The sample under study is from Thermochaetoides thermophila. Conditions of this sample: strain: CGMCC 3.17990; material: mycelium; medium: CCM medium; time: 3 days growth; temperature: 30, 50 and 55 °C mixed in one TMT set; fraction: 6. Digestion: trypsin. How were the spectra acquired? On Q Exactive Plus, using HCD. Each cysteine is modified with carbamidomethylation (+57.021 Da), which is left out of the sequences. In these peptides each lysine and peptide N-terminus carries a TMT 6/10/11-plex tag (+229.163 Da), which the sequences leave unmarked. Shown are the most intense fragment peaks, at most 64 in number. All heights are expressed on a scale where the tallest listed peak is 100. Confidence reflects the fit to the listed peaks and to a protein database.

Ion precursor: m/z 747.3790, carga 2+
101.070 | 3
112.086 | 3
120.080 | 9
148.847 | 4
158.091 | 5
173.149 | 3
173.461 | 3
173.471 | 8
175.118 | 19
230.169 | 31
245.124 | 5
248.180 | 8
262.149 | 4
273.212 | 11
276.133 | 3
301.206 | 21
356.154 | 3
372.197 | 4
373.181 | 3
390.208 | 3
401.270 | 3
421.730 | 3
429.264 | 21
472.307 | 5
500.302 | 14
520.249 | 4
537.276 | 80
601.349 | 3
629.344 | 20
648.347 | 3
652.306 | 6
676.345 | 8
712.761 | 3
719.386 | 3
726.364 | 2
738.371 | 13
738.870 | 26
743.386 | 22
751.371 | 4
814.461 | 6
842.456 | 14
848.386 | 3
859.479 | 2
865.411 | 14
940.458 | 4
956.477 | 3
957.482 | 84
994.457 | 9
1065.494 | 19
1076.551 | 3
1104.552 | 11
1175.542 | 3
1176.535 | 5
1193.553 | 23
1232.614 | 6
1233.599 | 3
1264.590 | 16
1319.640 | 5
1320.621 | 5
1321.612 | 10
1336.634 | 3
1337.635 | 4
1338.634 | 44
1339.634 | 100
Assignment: AQAENVDFQSR
Confidence in the match: 0.99
Modified residues: only the fixed ones | Calculated monoisotopic mass: 1492.7473 Da | Precursor error: -2.6 ppm | Bonds covered: 10 of 10 | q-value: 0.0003 | Protein: 64 kDa mitochondrial NADH dehydrogenase-like protein (CTHT_0039370, G0S494) | Residues: 221-231
Peak assignments: 101.070 -> Q immonium; 112.086 -> R-NH3 immonium; 120.080 -> F immonium; 158.091 -> y1-NH3; 175.118 -> y1; 230.169 -> tag ion; 245.124 -> y2-NH3; 262.149 -> y2; 273.212 -> a1; 276.133 -> internal FQ; 301.206 -> b1; 372.197 -> y3-H2O; 373.181 -> y3-NH3; 390.208 -> y3; 401.270 -> a2; 429.264 -> b2; 472.307 -> a3; 500.302 -> b3; 520.249 -> y4-NH3; 537.276 -> y4; 601.349 -> a4; 629.344 -> b4; 652.306 -> y5; 726.364 -> b5-NH3; 738.371 -> precursor-H2O^2+; 738.870 -> precursor-NH3^2+; 743.386 -> b5; 751.371 -> y6; 814.461 -> a6; 842.456 -> b6; 848.386 -> y7-NH3; 865.411 -> y7; 940.458 -> b7-NH3; 957.482 -> b7; 994.457 -> y8; 1065.494 -> y9; 1076.551 -> a8; 1104.552 -> b8; 1175.542 -> y10-H2O; 1176.535 -> y10-NH3; 1193.553 -> y10; 1232.614 -> b9; 1319.640 -> b10